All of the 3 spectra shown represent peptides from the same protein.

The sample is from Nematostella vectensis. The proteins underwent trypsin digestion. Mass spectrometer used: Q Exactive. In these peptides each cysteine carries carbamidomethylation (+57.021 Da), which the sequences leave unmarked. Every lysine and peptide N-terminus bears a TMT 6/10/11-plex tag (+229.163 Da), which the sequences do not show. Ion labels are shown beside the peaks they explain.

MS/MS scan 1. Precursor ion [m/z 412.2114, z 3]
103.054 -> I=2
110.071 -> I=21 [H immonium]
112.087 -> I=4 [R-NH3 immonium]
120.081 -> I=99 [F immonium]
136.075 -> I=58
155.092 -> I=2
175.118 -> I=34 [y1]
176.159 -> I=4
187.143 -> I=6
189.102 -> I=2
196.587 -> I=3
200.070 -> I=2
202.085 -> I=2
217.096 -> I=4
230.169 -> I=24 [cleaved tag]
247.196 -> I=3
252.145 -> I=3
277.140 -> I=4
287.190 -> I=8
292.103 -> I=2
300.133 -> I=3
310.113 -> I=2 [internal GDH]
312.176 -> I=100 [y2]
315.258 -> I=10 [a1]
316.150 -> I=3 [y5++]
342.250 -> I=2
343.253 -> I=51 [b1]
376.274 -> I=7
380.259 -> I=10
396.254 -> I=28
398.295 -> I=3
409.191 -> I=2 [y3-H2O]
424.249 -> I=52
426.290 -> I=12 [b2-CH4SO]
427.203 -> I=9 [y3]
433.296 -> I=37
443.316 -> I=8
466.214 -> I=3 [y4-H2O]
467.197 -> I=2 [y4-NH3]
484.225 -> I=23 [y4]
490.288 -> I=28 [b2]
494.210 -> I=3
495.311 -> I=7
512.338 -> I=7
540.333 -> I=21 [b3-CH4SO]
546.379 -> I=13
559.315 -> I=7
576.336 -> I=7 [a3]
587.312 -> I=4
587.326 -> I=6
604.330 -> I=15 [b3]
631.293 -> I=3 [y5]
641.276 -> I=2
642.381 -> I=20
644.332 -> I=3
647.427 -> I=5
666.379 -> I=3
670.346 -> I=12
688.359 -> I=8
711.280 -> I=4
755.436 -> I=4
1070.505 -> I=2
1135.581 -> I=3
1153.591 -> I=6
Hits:
1) LM[Oxidation]NFGDHR (99%)

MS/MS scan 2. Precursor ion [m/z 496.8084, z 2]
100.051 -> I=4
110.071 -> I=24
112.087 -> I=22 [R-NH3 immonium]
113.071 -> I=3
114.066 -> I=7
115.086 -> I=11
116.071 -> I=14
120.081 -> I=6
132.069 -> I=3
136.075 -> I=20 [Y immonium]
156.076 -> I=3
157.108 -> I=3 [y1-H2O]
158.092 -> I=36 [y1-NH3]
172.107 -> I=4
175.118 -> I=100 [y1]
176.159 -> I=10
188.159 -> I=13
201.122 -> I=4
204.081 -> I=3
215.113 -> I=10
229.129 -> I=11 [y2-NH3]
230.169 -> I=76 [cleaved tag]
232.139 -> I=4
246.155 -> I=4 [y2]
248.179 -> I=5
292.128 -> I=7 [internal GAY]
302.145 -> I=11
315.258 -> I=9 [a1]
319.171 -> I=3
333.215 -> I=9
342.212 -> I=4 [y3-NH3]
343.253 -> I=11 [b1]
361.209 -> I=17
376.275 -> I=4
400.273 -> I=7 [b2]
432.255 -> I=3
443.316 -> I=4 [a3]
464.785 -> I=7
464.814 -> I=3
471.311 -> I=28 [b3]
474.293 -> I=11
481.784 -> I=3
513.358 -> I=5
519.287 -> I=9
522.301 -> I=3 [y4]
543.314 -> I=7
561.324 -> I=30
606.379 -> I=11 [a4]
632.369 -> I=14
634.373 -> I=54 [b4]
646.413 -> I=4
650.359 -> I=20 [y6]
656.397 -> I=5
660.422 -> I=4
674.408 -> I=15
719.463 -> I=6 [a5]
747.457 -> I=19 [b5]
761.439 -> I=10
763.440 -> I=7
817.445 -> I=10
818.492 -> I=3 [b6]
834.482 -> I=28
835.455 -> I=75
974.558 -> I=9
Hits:
1) LGAYIAR (95%)

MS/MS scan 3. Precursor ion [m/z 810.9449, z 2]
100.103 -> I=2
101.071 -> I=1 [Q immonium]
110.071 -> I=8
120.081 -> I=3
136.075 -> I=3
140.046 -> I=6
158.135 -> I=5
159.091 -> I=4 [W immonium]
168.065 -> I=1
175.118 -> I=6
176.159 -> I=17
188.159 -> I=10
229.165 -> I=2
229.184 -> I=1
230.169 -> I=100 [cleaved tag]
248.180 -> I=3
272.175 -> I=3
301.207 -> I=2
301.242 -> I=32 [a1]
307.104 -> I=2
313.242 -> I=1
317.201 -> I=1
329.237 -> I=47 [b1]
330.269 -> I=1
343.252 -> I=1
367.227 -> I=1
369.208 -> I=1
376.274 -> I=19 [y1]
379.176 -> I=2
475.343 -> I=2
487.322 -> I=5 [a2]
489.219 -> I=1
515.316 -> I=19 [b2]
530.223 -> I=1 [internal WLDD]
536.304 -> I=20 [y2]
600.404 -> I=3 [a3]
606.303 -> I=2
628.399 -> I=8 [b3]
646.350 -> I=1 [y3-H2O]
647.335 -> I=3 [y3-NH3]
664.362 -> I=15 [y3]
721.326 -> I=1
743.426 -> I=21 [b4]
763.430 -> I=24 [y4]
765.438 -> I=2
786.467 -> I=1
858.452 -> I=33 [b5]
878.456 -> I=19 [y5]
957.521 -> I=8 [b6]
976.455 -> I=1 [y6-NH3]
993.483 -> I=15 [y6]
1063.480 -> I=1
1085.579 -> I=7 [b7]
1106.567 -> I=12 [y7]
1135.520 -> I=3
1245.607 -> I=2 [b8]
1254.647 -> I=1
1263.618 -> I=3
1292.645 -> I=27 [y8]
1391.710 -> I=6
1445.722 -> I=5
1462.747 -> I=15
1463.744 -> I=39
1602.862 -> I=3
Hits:
1) VWLDDVQCK (99%)

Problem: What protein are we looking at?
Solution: Deleted in malignant brain tumors 1 protein-like (NEMVEDRAFT_v1g199744, A7RNK2).